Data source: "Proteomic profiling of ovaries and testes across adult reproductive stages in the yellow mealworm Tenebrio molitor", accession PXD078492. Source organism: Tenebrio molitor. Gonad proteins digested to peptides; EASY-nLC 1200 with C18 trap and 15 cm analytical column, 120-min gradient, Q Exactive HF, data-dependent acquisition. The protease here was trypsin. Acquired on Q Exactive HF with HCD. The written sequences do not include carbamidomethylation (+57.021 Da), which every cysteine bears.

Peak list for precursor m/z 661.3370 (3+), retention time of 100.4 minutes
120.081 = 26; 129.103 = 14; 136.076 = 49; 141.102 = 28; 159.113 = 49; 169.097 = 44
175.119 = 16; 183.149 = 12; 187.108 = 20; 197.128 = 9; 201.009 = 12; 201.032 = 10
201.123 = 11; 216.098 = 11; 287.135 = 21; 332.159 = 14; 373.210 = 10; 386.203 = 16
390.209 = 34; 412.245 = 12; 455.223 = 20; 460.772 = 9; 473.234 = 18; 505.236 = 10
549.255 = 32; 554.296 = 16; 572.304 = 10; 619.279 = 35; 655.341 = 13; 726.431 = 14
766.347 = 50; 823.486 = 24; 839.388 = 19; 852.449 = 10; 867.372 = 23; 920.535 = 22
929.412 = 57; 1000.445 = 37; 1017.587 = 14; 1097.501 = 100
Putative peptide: SVTNAVITVPAYFNDSQR
Chance of being right: 0.99
Modifications: none | Molecular formula: C87H136N24O29 | Bonds covered: 11 of 17 | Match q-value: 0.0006 | Taxon: Tenebrio molitor | Order not shown by the fragments: S1-V2, T3-A5, I7-V9, S16-Q17
Peak assignments: 120.081 is imm. F, 136.076 is imm. Y, 159.113 is a2, 169.097 is b2-H2O, 175.119 is y1, 187.108 is b2, 197.128 is int(VP), 201.123 is int(VT), 216.098 is int(TN), 287.135 is int(TNA), 332.159 is int(PAY), 386.203 is int(VTNA), 390.209 is y3, 455.223 is b5-H2O, 473.234 is b5, 505.236 is y4, 549.255 is y9^2, 554.296 is b6-H2O, 572.304 is b6, 619.279 is y5, 655.341 is precursor-H2O^3, 766.347 is y6, 929.412 is y7, 1000.445 is y8, 1097.501 is y9